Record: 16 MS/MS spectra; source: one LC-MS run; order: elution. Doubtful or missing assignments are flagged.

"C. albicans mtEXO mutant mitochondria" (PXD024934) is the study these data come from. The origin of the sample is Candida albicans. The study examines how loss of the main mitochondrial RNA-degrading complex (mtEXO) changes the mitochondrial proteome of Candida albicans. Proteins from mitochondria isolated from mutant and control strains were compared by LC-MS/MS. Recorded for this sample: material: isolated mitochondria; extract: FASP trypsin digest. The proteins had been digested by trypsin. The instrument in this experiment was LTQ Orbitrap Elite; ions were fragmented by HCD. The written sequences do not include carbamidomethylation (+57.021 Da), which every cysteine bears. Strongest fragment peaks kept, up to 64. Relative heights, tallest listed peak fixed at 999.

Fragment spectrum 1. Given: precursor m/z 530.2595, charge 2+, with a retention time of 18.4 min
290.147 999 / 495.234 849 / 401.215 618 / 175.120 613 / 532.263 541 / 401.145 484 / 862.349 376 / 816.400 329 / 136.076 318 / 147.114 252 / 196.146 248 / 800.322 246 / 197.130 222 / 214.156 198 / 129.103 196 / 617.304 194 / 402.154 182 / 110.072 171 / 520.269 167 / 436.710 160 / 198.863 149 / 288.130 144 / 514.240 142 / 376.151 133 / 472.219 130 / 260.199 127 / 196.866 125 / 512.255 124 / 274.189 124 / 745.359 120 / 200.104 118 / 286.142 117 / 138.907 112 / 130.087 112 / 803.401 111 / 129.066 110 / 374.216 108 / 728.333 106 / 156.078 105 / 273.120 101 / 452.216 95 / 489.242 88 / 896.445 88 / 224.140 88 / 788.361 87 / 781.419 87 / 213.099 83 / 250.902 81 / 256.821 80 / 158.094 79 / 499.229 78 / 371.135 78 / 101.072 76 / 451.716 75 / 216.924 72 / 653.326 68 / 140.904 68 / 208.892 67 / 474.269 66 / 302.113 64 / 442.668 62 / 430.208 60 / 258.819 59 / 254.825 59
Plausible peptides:
1) YDKQQDLK with a sodium ion in place of a proton (+21.982 Da); the site is not settled: tentative
Peaks accounted for: 101.07 is Q immonium, 129.10 is y1-H2O, 130.09 is y1-NH3, 136.08 is Y immonium, 147.11 is y1, 260.20 is y2, 653.33 is y5, 781.42 is y6, 800.32 is b6, 896.45 is y7

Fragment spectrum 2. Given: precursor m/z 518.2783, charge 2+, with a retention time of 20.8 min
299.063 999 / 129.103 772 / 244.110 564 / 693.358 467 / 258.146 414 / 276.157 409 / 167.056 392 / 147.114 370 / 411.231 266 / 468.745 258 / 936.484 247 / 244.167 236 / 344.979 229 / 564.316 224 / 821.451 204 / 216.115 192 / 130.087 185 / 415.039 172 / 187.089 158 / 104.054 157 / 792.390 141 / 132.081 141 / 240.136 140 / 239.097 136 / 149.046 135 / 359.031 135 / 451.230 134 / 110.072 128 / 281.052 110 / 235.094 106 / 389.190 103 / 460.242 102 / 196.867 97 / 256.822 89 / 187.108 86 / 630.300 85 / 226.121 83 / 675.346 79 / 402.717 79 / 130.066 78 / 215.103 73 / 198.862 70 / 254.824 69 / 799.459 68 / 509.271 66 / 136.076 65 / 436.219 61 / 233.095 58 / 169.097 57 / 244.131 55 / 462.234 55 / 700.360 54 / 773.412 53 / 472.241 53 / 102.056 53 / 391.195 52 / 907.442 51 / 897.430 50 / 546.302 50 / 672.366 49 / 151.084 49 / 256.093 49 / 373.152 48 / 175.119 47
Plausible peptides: not identified

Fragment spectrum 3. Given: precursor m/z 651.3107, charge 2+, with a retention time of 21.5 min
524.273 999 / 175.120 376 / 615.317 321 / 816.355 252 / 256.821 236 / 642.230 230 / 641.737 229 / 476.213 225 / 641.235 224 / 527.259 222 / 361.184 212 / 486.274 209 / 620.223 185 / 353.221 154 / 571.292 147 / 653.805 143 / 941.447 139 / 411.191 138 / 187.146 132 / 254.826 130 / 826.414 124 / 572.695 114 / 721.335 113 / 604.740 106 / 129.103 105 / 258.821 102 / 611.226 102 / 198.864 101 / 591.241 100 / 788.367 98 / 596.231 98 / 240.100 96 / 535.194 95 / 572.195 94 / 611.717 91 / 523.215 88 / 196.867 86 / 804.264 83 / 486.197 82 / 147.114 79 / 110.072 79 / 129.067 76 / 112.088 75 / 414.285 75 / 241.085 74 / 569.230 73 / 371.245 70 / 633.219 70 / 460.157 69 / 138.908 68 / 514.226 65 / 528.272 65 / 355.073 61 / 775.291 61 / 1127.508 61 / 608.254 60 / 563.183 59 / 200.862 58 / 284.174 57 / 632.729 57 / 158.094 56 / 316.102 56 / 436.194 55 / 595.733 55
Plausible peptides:
1) TLRDPQN[Deamidated]DADR: confident
Modifications: deamidation on N7 | Calculated mass: 1300.6008 Da | Precursor error: +4.7 ppm | Intensity explained: 24% | Species: Candida albicans
Peaks accounted for: 112.09 is R-NH3 immonium, 158.09 is y1-NH3, 175.12 is y1, 187.15 is a2, 361.18 is y3, 371.25 is b3, 476.21 is y4, 486.27 is b4, 591.24 is y5, 816.36 is y7, 826.41 is b7, 941.45 is b8, 1127.51 is b10

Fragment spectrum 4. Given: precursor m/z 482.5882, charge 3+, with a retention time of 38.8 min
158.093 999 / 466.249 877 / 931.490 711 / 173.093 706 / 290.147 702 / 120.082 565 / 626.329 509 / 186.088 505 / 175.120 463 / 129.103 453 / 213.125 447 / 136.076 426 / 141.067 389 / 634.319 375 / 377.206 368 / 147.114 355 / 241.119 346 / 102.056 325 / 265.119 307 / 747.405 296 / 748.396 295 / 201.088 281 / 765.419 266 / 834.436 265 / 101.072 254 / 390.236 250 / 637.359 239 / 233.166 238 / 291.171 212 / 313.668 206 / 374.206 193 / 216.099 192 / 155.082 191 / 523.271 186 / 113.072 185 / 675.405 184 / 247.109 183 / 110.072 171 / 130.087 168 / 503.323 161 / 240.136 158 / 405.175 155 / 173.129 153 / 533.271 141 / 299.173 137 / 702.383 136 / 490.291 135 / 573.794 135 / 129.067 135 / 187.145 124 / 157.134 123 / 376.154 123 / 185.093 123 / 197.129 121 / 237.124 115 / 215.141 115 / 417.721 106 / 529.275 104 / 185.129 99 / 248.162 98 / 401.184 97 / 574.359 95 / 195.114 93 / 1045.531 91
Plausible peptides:
1) NALTNPSLTKDDR with an M+1 precursor: confident
Modifications: none | Calculated mass: 1443.7318 Da | Intensity explained: 37% | Species: Candida albicans
Peaks accounted for: 158.09 is a2, 175.12 is y1, 186.09 is b2, 290.15 is y2, 299.17 is b3, 374.21 is y6^2, 405.18 is y3, 417.72 is y7^2, 466.25 is y8^2, 523.27 is y9^2, 533.27 is y4, 573.79 is y10^2, 634.32 is y5, 747.41 is y6, 834.44 is y7, 931.49 is y8, 1045.53 is y9

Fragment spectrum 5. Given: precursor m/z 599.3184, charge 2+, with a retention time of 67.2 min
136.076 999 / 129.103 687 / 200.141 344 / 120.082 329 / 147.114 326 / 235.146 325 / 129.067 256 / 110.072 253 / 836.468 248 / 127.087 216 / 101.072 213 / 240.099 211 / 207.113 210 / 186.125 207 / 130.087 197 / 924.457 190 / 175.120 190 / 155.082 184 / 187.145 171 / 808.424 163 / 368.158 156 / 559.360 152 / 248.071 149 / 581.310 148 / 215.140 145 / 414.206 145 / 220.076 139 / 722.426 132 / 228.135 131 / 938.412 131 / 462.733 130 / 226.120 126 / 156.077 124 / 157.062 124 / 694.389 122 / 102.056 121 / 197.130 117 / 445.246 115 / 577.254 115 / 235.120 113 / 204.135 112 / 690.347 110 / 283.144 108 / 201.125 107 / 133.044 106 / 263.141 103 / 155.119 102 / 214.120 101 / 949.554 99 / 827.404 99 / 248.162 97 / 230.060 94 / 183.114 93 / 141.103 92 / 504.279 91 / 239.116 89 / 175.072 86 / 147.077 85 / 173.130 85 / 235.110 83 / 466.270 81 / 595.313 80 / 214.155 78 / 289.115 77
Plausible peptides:
1) CSINYAVITR with an M+1 precursor: leaning
Peaks accounted for: 133.04 is a1, 136.08 is Y immonium, 175.12 is y1, 220.08 is a2, 230.06 is b2-H2O, 248.07 is b2, 559.36 is y5, 722.43 is y6, 836.47 is y7, 949.55 is y8

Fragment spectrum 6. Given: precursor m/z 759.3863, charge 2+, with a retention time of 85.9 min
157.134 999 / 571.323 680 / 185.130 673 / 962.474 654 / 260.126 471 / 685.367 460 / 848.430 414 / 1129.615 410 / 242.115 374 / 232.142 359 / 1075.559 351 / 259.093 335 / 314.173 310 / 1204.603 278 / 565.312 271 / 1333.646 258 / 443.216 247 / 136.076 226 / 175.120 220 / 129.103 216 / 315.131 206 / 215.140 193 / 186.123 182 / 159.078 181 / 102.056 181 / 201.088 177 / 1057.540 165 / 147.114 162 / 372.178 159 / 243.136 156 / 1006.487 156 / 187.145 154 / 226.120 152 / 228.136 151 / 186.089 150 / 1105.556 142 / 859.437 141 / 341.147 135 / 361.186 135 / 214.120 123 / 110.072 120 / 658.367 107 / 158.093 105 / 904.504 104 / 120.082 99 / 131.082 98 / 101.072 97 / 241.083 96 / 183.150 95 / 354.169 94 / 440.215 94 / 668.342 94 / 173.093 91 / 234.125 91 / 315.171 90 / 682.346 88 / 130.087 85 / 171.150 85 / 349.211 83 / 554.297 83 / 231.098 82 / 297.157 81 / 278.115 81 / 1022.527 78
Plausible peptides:
1) AIEELNYNPIEGR: confident
Modifications: none | Calculated mass: 1516.7522 Da | Precursor error: +3.9 ppm | Intensity explained: 60% | Species: Candida albicans
Peaks accounted for: 102.06 is E immonium, 136.08 is Y immonium, 157.13 is a2, 158.09 is y1-NH3, 175.12 is y1, 185.13 is b2, 215.14 is int. IE-CO, 228.14 is int. LN, 231.10 is int. EE-CO, 232.14 is y2, 241.08 is int. EE-H2O, 243.14 is int. IE, 259.09 is int. EE, 278.12 is int. NY, 314.17 is b3, 354.17 is int. IEE-H2O, 361.19 is y3, 372.18 is int. IEE, 443.22 is b4, 554.30 is y5-NH3, 571.32 is y5, 668.34 is y6-NH3, 685.37 is y6, 848.43 is y7, 962.47 is y8, 1057.54 is y9-H2O, 1075.56 is y9, 1204.60 is y10, 1333.65 is y11

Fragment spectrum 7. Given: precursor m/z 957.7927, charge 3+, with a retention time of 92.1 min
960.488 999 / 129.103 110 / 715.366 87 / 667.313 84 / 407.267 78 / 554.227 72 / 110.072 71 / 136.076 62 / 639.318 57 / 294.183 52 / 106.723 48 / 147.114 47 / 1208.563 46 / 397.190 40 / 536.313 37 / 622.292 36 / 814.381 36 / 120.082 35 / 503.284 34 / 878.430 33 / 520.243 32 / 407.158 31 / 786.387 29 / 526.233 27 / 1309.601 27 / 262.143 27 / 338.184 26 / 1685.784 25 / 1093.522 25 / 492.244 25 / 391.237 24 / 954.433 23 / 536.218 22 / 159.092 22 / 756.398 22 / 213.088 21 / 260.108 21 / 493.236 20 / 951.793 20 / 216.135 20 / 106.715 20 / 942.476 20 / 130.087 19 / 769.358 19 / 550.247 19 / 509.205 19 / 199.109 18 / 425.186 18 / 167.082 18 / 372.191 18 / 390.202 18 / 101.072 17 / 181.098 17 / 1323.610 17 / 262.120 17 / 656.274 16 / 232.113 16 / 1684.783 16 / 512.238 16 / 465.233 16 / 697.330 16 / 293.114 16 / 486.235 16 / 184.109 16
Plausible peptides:
1) QMLHGFWASKPTYTESQYPDLQDK with an M+1 precursor: fairly confident
Modifications: none | Calculated mass: 2869.3381 Da | Intensity explained: 28% | Species: Candida albicans
Peaks accounted for: 101.07 is a1, 110.07 is H immonium, 120.08 is F immonium, 129.10 is y1-H2O, 130.09 is y1-NH3, 136.08 is Y immonium, 147.11 is y1, 159.09 is W immonium, 232.11 is a2, 260.11 is b2, 262.14 is y2, 372.19 is y3-H2O, 390.20 is y3, 486.24 is b8^2, 492.24 is b4-H2O, 503.28 is y4, 550.25 is b5-NH3, 715.37 is y6, 878.43 is y7, 951.79 is precursor-NH3^3, 954.43 is b8-NH3, 1093.52 is y9, 1323.61 is y11, 1684.78 is y14, 1685.78 is y14 iso1

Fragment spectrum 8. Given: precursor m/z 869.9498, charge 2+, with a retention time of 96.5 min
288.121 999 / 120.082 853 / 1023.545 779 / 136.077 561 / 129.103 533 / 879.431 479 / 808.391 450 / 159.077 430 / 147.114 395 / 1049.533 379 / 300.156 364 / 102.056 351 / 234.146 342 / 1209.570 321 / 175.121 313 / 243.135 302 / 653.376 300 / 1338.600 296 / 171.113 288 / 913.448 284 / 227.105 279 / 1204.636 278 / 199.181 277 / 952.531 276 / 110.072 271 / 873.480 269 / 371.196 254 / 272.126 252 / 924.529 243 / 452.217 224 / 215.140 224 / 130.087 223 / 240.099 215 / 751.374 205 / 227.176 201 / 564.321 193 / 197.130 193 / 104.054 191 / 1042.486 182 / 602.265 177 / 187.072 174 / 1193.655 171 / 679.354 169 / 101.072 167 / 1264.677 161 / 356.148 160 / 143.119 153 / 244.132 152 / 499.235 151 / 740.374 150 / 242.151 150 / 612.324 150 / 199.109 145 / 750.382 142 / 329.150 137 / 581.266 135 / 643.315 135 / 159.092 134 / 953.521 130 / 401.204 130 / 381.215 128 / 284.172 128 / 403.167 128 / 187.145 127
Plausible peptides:
1) N[Deamidated]GVMAAGIPSWQLQHK with an M+1 precursor: tentative
Peaks accounted for: 101.07 is Q immonium, 104.05 is M immonium, 110.07 is H immonium, 129.10 is y1-H2O, 130.09 is y1-NH3, 147.11 is y1, 159.09 is W immonium, 242.15 is int. AGI, 244.13 is a3, 272.13 is b3, 284.17 is y2, 403.17 is b4, 499.24 is int. PSWQ, 602.27 is b7, 653.38 is y5, 740.37 is int. PSWQLQ, 1023.55 is y8, 1193.66 is y10, 1264.68 is y11

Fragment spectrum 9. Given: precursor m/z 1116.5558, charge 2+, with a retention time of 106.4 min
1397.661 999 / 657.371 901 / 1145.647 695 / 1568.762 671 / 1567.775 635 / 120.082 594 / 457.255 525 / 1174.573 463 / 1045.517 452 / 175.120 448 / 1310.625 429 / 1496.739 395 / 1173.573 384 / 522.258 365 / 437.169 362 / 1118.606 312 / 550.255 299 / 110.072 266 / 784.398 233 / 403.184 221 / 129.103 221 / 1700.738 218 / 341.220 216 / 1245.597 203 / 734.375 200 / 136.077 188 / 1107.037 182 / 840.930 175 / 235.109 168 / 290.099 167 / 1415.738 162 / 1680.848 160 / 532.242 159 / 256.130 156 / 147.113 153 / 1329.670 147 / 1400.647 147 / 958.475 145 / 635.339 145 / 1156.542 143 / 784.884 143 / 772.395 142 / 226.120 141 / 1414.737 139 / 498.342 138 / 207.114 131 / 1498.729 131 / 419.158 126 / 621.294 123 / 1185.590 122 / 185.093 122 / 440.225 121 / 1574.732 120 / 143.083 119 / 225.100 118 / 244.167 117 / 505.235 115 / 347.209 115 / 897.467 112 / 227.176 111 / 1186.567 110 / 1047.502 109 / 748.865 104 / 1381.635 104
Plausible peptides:
1) FSSDLIAVSHQSWDSIGPQR with an M+2 precursor: confident
Modifications: none | Calculated mass: 2229.0814 Da | Intensity explained: 67% | Species: Candida albicans
Peaks accounted for: 110.07 is H immonium, 120.08 is F immonium, 175.12 is y1, 207.11 is a2, 225.10 is int. SH, 226.12 is int. PQ, 227.18 is int. LI, 235.11 is b2, 290.10 is int. SSD, 403.18 is int. SSDL, 419.16 is b4-H2O, 437.17 is b4, 440.23 is y4-NH3, 457.26 is y4, 522.26 is a5, 532.24 is b5-H2O, 550.26 is b5, 657.37 is y6, 734.38 is b7, 748.87 is y13^2, 772.40 is y7, 784.40 is y14^2, 840.93 is y15^2, 897.47 is y16^2, 958.48 is y8, 1045.52 is y9, 1107.04 is precursor-NH3^2, 1156.54 is y10-NH3, 1173.57 is y10, 1174.57 is y10 iso1, 1185.59 is b11, 1310.63 is y11, 1397.66 is y12, 1496.74 is y13, 1567.78 is y14, 1680.85 is y15

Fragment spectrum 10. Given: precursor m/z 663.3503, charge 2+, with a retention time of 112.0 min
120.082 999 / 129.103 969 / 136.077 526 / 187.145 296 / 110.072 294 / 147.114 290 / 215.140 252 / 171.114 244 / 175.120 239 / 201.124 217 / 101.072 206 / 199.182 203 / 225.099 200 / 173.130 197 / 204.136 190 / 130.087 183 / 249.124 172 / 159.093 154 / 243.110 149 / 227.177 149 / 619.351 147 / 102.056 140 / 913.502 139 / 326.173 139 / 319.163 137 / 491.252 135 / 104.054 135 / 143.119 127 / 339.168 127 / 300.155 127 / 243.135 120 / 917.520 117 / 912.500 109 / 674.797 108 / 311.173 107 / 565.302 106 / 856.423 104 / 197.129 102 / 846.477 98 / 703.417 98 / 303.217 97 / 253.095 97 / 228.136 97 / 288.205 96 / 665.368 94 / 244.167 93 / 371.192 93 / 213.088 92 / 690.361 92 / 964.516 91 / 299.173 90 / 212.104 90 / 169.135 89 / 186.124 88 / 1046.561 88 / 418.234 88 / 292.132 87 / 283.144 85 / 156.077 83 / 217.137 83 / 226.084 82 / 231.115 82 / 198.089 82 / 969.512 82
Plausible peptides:
1) QNILYQFVDGK with an M+1 precursor: confident
Modifications: none | Calculated mass: 1323.6823 Da | Intensity explained: 42% | Species: Candida albicans
Peaks accounted for: 101.07 is a1, 120.08 is F immonium, 129.10 is y1-H2O, 130.09 is y1-NH3, 136.08 is Y immonium, 147.11 is y1, 186.12 is y2-H2O, 204.14 is y2, 225.10 is b2-H2O, 226.08 is b2-NH3, 243.11 is b2, 319.16 is y3, 339.17 is b3-NH3, 418.23 is y4, 565.30 is y5, 856.42 is y7, 969.51 is y8

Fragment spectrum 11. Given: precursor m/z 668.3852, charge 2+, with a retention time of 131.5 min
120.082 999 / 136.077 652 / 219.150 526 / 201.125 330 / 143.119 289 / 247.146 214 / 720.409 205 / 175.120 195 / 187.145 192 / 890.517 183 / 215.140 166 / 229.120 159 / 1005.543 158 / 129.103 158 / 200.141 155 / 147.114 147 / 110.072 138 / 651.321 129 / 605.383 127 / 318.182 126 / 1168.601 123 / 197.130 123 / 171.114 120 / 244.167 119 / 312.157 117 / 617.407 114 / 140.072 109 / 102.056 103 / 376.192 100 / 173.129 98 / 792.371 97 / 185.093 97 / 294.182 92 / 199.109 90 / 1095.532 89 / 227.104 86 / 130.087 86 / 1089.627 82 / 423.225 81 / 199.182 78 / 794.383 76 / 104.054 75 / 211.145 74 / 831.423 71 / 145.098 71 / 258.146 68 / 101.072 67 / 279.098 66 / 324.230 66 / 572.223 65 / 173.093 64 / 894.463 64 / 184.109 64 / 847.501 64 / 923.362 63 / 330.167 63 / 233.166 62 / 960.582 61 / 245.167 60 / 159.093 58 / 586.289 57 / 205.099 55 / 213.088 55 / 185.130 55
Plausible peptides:
1) FVEIETPLLFK: fairly confident
Modifications: none | Calculated mass: 1334.7486 Da | Precursor error: +5.4 ppm | Intensity explained: 32% | Species: Candida albicans | Cleavage: one end was not made by the enzyme
Peaks accounted for: 102.06 is E immonium, 120.08 is F immonium, 129.10 is y1-H2O, 130.09 is y1-NH3, 147.11 is y1, 219.15 is a2, 247.15 is b2, 294.18 is y2, 324.23 is int. PLL, 376.19 is b3, 617.41 is y5, 847.50 is y7, 960.58 is y8, 1089.63 is y9

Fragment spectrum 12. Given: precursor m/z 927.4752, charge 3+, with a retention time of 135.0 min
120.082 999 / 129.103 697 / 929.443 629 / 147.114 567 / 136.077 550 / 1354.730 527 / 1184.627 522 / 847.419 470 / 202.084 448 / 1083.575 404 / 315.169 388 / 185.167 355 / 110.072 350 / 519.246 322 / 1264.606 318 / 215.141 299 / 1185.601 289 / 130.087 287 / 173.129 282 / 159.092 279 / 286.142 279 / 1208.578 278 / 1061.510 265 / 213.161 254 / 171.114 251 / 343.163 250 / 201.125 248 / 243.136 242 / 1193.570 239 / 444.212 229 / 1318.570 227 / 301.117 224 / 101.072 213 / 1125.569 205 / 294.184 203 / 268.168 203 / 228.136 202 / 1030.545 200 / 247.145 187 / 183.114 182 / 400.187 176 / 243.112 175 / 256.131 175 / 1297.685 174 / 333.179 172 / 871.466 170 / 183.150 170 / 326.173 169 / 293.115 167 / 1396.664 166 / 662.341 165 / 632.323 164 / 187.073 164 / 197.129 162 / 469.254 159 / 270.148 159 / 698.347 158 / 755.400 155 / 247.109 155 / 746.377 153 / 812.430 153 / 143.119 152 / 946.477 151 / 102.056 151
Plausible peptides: not identified

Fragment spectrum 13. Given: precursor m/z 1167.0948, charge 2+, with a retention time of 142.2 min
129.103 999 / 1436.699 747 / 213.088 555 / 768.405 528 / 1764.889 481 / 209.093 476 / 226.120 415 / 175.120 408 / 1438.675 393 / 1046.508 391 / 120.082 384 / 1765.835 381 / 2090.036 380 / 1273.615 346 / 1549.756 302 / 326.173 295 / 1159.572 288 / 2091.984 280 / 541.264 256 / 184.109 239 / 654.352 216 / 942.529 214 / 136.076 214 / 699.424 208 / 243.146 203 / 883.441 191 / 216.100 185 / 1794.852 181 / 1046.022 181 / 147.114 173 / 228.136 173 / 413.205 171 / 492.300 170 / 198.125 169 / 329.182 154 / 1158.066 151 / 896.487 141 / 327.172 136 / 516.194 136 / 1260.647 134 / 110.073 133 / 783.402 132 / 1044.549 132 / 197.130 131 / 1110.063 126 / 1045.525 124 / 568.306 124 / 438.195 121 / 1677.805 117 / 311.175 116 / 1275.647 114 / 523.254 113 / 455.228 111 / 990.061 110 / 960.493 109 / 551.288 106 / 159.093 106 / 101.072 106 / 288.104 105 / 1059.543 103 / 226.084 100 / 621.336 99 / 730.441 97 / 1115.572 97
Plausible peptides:
1) NKPDISQIYNLYDFEFVAR with an M+1 precursor: confident
Modifications: none | Calculated mass: 2331.1535 Da | Intensity explained: 63% | Species: Candida albicans
Peaks accounted for: 101.07 is Q immonium, 120.08 is F immonium, 136.08 is Y immonium, 175.12 is y1, 213.09 is int. PD, 216.10 is int. SQ, 226.12 is b2-NH3, 228.14 is int. NL, 243.15 is b2, 311.18 is int. ISQ-H2O, 326.17 is int. PDI, 329.18 is int. ISQ, 413.21 is int. PDIS, 438.20 is b4-NH3, 455.23 is b4, 492.30 is y4, 523.25 is int. FEFV, 541.26 is int. PDISQ, 551.29 is b5-NH3, 568.31 is b5, 621.34 is y5, 654.35 is int. PDISQI, 768.41 is y6, 783.40 is b7, 883.44 is y7, 896.49 is b8, 1045.53 is y17^2, 1046.02 is y17^2 iso1, 1046.51 is y8, 1059.54 is b9, 1158.07 is precursor-NH3^2, 1159.57 is y9, 1273.62 is y10, 1436.70 is y11, 1549.76 is y12, 1677.81 is y13, 1764.89 is y14, 2090.04 is y17

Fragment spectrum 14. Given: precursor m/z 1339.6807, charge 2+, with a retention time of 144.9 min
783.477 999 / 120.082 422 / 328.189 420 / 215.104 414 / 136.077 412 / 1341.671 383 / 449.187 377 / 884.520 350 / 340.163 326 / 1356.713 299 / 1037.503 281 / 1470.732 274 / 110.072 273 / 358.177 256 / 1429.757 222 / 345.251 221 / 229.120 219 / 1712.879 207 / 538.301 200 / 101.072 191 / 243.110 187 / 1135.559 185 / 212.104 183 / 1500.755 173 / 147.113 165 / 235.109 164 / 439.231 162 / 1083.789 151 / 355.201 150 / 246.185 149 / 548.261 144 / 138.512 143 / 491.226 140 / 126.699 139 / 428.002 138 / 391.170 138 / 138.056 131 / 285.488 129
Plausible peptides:
1) DVLFTQNFEIDDENLTPNQVVVK with an M+1 precursor: fairly confident
Modifications: none | Calculated mass: 2676.3283 Da | Intensity explained: 46% | Species: Candida albicans
Peaks accounted for: 101.07 is Q immonium, 120.08 is F immonium, 147.11 is y1, 215.10 is b2, 246.19 is y2, 328.19 is b3, 340.16 is int. PNQ, 345.25 is y3, 439.23 is int. PNQV, 491.23 is int. FTQN, 538.30 is int. PNQVV, 783.48 is y7, 884.52 is y8, 1712.88 is y15

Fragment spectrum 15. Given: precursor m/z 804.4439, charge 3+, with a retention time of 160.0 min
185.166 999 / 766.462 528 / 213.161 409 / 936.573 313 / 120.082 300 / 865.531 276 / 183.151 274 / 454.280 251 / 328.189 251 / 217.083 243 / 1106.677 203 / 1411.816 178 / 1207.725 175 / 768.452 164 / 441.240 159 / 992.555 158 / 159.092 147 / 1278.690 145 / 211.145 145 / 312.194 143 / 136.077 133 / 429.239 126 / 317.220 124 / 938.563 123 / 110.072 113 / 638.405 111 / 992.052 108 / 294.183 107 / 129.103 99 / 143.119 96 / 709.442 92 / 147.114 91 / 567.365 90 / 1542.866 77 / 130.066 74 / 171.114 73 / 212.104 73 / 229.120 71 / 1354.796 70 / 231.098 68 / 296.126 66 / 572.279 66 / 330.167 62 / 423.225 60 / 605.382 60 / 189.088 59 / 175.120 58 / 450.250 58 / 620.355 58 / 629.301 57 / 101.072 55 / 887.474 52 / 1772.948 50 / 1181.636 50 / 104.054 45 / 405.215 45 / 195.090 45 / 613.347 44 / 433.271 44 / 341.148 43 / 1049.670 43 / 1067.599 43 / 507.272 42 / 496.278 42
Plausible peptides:
1) VIDTPITEMGFTGLAVGAALHGLK: fairly confident
Modifications: none | Calculated mass: 2410.2930 Da | Precursor error: +7.0 ppm | Intensity explained: 81%
Peaks accounted for: 104.05 is M immonium, 110.07 is H immonium, 120.08 is F immonium, 129.10 is y1-H2O, 143.12 is int. GL-CO, 147.11 is y1, 171.11 is int. GL, 183.15 is int. PI-CO, 185.17 is a2, 189.09 is int. DT-CO, 195.09 is int. HG, 211.15 is int. PI, 213.16 is b2, 217.08 is int. DT, 229.12 is int. ID, 231.10 is int. TE, 294.18 is int. TPI-H2O, 312.19 is int. TPI, 317.22 is y3, 328.19 is b3, 330.17 is int. IDT, 429.24 is b4, 433.27 is y9^2, 441.24 is int. PITE, 454.28 is y4, 567.37 is y5, 572.28 is int. PITEM, 629.30 is int. PITEMG, 638.41 is y6, 709.44 is y7, 766.46 is y8, 865.53 is y9, 936.57 is y10, 992.05 is y20^2, 992.56 is y20^2 iso1, 1106.68 is y12, 1207.73 is y13, 1354.80 is y14, 1411.82 is y15, 1542.87 is y16, 1772.95 is y18

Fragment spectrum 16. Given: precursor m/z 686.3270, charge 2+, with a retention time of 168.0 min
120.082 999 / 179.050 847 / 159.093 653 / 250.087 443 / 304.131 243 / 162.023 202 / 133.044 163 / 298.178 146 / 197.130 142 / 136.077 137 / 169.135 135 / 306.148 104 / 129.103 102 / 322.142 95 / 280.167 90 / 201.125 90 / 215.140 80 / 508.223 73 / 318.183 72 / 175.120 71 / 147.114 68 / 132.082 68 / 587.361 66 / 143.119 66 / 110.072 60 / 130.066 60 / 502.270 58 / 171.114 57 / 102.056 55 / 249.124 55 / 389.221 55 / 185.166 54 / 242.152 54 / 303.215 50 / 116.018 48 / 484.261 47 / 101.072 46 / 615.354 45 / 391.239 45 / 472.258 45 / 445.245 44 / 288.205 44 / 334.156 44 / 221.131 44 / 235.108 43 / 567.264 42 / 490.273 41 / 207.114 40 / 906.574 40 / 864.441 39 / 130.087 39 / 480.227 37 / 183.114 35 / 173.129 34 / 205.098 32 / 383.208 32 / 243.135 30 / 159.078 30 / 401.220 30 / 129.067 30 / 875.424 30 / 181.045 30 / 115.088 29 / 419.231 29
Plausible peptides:
1) SSFWPVTFGLAC: leaning
Peaks accounted for: 120.08 is F immonium, 133.04 is C(cam) immonium, 143.12 is int. GL-CO, 159.09 is W immonium, 169.14 is int. PV-CO, 171.11 is int. GL, 173.13 is int. VT-CO, 179.05 is y1, 183.11 is int. VT-H2O, 197.13 is int. PV, 201.13 is int. VT, 205.10 is int. FG, 207.11 is int. SF-CO, 221.13 is int. TF-CO, 235.11 is int. SF, 242.15 is int. GLA, 249.12 is int. TF, 250.09 is y2, 280.17 is int. PVT-H2O, 298.18 is int. PVT, 304.13 is b3-H2O, 306.15 is int. TFG, 318.18 is int. FGL, 322.14 is b3, 334.16 is int. FW, 383.21 is int. WPV, 389.22 is int. FGLA, 419.23 is int. TFGL, 445.25 is int. PVTF, 480.23 is a4, 484.26 is int. WPVT, 502.27 is int. PVTFG, 508.22 is b4, 567.26 is y5, 615.35 is int. PVTFGL, 864.44 is y8